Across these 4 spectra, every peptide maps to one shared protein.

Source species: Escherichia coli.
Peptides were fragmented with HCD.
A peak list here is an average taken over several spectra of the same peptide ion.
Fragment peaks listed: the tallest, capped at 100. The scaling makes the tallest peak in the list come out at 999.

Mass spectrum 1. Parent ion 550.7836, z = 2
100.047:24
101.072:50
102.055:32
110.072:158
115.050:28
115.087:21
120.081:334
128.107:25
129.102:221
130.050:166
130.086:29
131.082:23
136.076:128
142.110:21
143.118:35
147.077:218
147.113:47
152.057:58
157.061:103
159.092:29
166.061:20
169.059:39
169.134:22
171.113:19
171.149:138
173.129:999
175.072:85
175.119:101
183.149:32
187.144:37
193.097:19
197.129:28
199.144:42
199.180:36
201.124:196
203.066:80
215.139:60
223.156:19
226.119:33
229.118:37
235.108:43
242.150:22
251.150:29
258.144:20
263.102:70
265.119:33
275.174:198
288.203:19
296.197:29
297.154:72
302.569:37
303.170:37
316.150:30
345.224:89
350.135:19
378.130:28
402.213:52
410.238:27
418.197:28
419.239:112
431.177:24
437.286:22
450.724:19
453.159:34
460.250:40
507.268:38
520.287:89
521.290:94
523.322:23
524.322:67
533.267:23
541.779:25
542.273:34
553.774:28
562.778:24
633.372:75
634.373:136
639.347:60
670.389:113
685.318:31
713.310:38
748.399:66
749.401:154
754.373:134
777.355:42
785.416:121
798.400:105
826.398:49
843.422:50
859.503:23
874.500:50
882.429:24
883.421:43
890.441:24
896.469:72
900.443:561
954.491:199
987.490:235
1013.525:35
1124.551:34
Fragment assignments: 147.077 -> y1; 275.174 -> y2; 785.416 -> y6; 900.443 -> y7; 450.724 -> y7^2; 1013.525 -> y8; 507.268 -> y8^2; 201.124 -> b2; 316.150 -> b3; 453.159 -> b4; 713.310 -> b6; 826.398 -> b7; 954.491 -> b8; 130.050 -> y1-NH3; 258.144 -> y2-NH3; 882.429 -> y7-H2O; 883.421 -> y7-NH3; 173.129 -> a2; 685.318 -> a6; 798.400 -> a7; 541.779 -> precursor-H2O^2; 542.273 -> precursor-NH3^2; 229.118 -> internal-LD; 101.072 -> Q immonium; 120.081 -> F immonium
Top candidate: SLDDFLIKQ with a sodium ion in place of a proton (+21.982 Da) (unlocalised) - 0.99

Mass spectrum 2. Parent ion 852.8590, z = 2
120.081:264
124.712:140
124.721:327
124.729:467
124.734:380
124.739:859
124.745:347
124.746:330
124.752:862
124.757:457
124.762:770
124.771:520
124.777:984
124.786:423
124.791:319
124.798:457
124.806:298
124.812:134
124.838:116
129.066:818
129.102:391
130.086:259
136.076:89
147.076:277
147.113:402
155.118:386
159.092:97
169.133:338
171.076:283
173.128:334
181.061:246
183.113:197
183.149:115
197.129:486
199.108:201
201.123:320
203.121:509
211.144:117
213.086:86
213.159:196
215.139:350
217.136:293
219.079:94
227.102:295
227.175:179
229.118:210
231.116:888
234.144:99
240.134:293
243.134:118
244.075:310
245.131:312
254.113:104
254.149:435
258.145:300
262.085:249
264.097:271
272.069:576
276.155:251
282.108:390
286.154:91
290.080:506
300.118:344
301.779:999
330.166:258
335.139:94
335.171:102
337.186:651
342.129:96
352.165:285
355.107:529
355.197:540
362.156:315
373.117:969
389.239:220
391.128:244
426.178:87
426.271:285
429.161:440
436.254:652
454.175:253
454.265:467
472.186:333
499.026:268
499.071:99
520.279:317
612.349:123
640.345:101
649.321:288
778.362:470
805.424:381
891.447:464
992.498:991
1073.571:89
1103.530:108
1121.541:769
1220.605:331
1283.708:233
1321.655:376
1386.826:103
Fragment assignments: 147.113 -> y1; 276.155 -> y2; 389.239 -> y3; 520.279 -> y4; 649.321 -> y5; 778.362 -> y6; 891.447 -> y7; 992.498 -> y8; 1121.541 -> y9; 290.080 -> b2; 129.102 -> y1-H2O; 130.086 -> y1-NH3; 258.145 -> y2-H2O; 1103.530 -> y9-H2O; 272.069 -> b2-H2O; 373.117 -> b3-H3PO4; 262.085 -> a2
Top candidate: EC(+57.02)T(+79.97)LETLEEMLEK - 0.99

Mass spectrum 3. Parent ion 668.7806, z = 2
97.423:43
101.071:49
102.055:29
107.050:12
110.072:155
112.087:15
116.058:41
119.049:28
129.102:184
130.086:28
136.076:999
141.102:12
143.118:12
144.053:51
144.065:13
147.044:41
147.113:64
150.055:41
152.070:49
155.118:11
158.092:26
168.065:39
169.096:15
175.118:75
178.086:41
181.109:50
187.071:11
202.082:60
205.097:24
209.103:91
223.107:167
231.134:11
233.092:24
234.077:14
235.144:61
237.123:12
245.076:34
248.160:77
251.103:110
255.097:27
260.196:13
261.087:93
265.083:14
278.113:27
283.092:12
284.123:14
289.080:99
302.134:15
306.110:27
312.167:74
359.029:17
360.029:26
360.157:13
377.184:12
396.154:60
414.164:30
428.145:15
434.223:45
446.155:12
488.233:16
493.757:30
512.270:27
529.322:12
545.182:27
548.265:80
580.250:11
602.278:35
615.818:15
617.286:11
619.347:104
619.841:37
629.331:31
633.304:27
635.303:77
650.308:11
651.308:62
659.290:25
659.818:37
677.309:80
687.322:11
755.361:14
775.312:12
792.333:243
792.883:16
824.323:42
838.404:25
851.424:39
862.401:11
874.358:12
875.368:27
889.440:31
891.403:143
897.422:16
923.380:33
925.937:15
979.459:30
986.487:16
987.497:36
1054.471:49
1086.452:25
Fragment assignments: 147.113 -> y1; 248.160 -> y2; 434.223 -> y4; 548.265 -> y5; 677.309 -> y6; 792.333 -> y7; 1086.452 -> y9; 251.103 -> b2; 414.164 -> b3; 129.102 -> y1-H2O; 130.086 -> y1-NH3; 231.134 -> y2-NH3; 659.290 -> y6-H2O; 775.312 -> y7-NH3; 233.092 -> b2-H2O; 396.154 -> b3-H2O; 223.107 -> a2; 187.071 -> internal-GE; 245.076 -> internal-DE; 102.055 -> E immonium; 136.076 -> Y immonium
Top candidate: YSYV(+31.99)DENGETK - 0.99

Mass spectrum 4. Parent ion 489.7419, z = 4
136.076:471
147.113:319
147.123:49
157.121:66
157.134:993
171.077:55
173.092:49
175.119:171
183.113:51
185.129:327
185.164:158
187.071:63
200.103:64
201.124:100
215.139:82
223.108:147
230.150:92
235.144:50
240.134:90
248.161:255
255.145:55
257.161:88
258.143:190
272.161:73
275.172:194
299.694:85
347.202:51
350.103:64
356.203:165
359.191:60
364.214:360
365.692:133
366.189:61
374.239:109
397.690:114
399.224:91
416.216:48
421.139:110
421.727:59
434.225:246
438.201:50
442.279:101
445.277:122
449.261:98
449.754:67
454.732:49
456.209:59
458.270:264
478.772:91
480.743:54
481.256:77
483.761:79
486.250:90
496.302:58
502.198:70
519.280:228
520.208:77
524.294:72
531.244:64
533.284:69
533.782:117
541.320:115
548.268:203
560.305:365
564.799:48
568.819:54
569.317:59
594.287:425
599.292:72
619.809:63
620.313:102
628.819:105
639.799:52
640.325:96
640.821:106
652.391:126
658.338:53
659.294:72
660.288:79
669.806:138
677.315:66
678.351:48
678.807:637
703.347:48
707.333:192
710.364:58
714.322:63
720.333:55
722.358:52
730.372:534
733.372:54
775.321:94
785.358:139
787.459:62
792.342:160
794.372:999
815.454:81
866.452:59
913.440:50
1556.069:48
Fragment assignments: 147.113 -> y1; 248.161 -> y2; 434.225 -> y4; 548.268 -> y5; 677.315 -> y6; 792.342 -> y7; 200.103 -> b2; 356.203 -> b3; 524.294 -> b5; 652.391 -> b6; 815.454 -> b7; 533.284 -> b9^2; 640.325 -> b11^2; 230.150 -> y2-H2O; 359.191 -> y3-H2O; 416.216 -> y4-H2O; 531.244 -> y5-NH3; 659.294 -> y6-H2O; 660.288 -> y6-NH3; 775.321 -> y7-NH3; 399.224 -> b7-H2O^2; 496.302 -> a5; 787.459 -> a7; 136.076 -> Y immonium; 640.821 -> b11^2 M+1
Top candidate: AQRPAKYSYVDENGETK - 0.99

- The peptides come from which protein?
  DNA-binding protein H-NS (hns, P0ACF8).

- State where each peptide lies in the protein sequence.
  ECTLETLEEMLEK (20-32), AQRPAKYSYVDENGETK (91-107), YSYVDENGETK (97-107), SLDDFLIKQ (129-137).

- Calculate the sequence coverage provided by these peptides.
  39 of 137 residues (28%).